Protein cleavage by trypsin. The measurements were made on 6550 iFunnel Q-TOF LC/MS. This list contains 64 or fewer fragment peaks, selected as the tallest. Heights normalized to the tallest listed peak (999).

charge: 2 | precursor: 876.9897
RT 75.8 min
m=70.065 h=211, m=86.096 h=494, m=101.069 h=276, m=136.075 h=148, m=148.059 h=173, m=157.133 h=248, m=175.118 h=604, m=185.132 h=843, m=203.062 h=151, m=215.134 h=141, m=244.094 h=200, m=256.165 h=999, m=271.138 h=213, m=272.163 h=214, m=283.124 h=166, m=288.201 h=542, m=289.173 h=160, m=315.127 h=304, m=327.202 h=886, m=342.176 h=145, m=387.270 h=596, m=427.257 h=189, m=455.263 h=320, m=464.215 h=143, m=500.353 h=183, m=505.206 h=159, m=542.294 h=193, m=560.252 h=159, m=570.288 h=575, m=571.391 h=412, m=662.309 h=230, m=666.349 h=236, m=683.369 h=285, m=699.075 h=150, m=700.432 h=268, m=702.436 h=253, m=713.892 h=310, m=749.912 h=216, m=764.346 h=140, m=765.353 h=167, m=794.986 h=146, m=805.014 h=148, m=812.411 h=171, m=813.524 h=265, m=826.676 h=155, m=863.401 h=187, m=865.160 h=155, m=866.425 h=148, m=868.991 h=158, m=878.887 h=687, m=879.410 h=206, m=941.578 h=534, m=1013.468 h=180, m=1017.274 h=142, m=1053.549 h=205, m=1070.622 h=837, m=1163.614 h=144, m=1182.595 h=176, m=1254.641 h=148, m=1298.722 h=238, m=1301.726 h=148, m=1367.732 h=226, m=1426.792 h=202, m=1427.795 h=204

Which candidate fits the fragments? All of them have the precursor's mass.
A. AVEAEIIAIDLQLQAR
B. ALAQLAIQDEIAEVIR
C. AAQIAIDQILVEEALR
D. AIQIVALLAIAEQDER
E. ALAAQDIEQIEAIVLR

Best fit: E

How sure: very strong
Fragment matches: b3+ at 256.165; b4+ at 327.202; y9+ at 1070.622; y1+ at 175.118; y3+ at 387.270; b6+ at 570.288; y2+ at 288.201; y8+ at 941.578; L/I immonium at 86.096; y5+ at 571.391; b5+ at 455.263; y12++ at 713.892; int. AQD at 315.127; b7+ at 683.369; Q immonium at 101.069; y6+ at 700.432; y7+ at 813.524; a2+ at 157.133; y11+ at 1298.722; b7-NH3+ at 666.349; int. AAQ at 271.138; b10+ at 1053.549; y12+ isotope at 1427.795; y12+ at 1426.792; int. QD at 244.094; a6+ at 542.294; int. IEAI at 427.257; y4+ at 500.353; b11+ at 1182.595; b8+ at 812.411